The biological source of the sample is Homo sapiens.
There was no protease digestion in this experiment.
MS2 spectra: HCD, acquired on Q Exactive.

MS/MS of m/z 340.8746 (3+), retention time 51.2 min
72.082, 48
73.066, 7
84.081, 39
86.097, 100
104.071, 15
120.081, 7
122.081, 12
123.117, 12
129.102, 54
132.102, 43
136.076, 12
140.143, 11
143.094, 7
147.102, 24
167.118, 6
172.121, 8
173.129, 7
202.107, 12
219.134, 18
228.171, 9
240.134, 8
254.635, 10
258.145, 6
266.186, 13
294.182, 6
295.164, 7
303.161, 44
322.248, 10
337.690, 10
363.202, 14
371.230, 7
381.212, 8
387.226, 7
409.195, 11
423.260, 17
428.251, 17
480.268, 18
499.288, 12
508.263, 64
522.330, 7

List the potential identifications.
KEIGAVKYL
Certainty: confident

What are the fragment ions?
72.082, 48 [Imm-V]
73.066, 7 [unknown]
84.081, 39 [Imm-K-NH3]
86.097, 100 [Imm-L/I]
104.071, 15 [unknown]
120.081, 7 [unknown]
122.081, 12 [unknown]
123.117, 12 [unknown]
129.102, 54 [unknown]
132.102, 43 [y1]
136.076, 12 [Imm-Y]
140.143, 11 [unknown]
143.094, 7 [unknown]
147.102, 24 [unknown]
167.118, 6 [unknown]
172.121, 8 [unknown]
173.129, 7 [unknown]
202.107, 12 [unknown]
219.134, 18 [unknown]
228.171, 9 [unknown]
240.134, 8 [b2-H2O]
254.635, 10 [unknown]
258.145, 6 [b2]
266.186, 13 [unknown]
294.182, 6 [unknown]
295.164, 7 [y2]
303.161, 44 [unknown]
322.248, 10 [unknown]
337.690, 10 [unknown]
363.202, 14 [unknown]
371.230, 7 [b3]
381.212, 8 [unknown]
387.226, 7 [unknown]
409.195, 11 [unknown]
423.260, 17 [y3]
428.251, 17 [b4]
480.268, 18 [unknown]
499.288, 12 [b5]
508.263, 64 [unknown]
522.330, 7 [y4]

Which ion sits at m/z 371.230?
Assignment for m/z 371.230: b3, i.e. the first 3 residues (KEI), charge 1+.

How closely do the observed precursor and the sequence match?
Calculated m/z 340.8745 implies an error of +0.4 ppm.

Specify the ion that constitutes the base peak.
m/z 86.097 is labelled Imm-L/I, which refers to the immonium ion of leucine or isoleucine.

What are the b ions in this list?
b2, b3, b4 and b5.